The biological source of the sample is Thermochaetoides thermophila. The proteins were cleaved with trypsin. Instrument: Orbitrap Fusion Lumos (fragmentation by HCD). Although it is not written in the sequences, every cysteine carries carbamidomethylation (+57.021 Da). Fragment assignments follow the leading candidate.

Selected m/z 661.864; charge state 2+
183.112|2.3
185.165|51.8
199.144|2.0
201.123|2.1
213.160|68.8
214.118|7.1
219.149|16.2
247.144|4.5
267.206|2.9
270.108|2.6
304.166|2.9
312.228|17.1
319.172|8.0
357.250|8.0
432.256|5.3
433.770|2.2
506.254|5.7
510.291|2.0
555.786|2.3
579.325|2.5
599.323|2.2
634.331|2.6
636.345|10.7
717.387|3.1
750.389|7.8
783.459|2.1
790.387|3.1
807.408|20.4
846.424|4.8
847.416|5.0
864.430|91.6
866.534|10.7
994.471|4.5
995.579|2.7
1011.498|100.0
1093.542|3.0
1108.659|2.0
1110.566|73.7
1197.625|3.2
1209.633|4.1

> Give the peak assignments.
  319.172 y3 +GSR
  432.256 y4 +L
  579.325 y5 +F
  636.345 y6 +G
  750.389 y7 +N
  807.408 y8 +G
  864.430 y9 +G
  1011.498 y10 +F
  506.254 y10++
  1110.566 y11 +V
  555.786 y11++
  1209.633 y12 +V
  213.160 b2 +IV
  312.228 b3 +V
  790.387 y8-NH3
  846.424 y9-H2O
  994.471 y10-NH3
  1093.542 y11-NH3
  185.165 a2
  199.144 VV internal
  219.149 VF-CO internal
  247.144 VF internal
  304.166 VFG internal

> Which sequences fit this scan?
IVVFGGNGFLGSR, 99%

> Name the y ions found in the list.
y3, y4, y5, y6, y7, y8, y9, y10, y11 and y12.

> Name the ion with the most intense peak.
mz=1011.498; ion=y10; description=the last 10 residues (FGGNGFLGSR), charge 1+